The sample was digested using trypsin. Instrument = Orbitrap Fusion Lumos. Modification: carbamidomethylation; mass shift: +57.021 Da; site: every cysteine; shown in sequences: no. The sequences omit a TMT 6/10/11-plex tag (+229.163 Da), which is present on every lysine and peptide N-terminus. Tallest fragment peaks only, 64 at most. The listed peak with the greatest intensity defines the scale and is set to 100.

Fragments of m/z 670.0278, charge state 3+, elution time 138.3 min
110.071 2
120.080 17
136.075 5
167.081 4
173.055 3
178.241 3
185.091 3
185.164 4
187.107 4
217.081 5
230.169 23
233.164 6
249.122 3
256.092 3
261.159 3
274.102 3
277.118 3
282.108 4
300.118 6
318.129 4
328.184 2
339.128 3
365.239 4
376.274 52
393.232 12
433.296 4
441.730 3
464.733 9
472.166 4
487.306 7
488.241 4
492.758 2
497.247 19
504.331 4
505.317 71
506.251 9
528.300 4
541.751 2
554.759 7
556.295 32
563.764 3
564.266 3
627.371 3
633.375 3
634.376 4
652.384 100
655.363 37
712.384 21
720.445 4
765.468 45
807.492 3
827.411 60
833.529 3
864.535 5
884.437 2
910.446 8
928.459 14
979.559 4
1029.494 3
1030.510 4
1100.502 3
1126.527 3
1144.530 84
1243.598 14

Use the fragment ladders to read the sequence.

The neutral mass of the precursor (m/z 670.0278, 3+) is 2007.062 Da.

Starting from water plus a proton (19.018), the y series reads from the C-terminus:
y1 376.274: +357.256 = K(+229.16)
y2 505.317: +129.043 = E
y3 652.384: +147.067 = F
y4 765.468: +113.084 = L/I
y5 864.535: +99.067 = V
y6 979.559: +115.024 = D
Whole peptide (MH+) minus the last y ion: 1028.51 = a gap (residues unknown)

b-ion series, N-terminus onward, starting at 1.007 (a proton):
b1 393.232: +392.225 = Y with the terminal +229.16
b2 556.295: +163.063 = Y
b3 655.363: +99.068 = V
b4 712.384: +57.021 = G
b5 827.411: +115.027 = D
b6 928.459: +101.048 = T
b8 1144.530: +216.071 = a gap that fits D + T, or E + S (order open)
b9 1243.598: +99.068 = V

Between the cleavages of b 928.459 and y 979.559, by the precursor mass: 101.06 = T

The matching sequence is YYVGDTTDVLFEK, which has a calculated mass of 2007.061 Da. The ladders do not distinguish L from I.

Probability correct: 0.99
Ions assigned: 376.274 y1; 505.317 y2; 652.384 y3; 765.468 y4; 864.535 y5; 979.559 y6; 393.232 b1; 556.295 b2; 655.363 b3; 712.384 b4; 827.411 b5; 928.459 b6; 1144.530 b8; 1243.598 b9; 487.306 y2-H2O; 634.376 y3-H2O; 910.446 b6-H2O; 1126.527 b8-H2O; 365.239 a1; 528.300 a2; 627.371 a3; 173.055 internal GD; 217.081 internal DT; 233.164 internal LF-CO; 249.122 internal FE-CO; 256.092 internal GDT-H2O; 261.159 internal LF; 274.102 internal GDT; 277.118 internal FE; 300.118 internal DTT-H2O; 318.129 internal DTT; 328.184 internal DVL; 120.080 immonium F; 136.075 immonium Y; 230.169 whole tag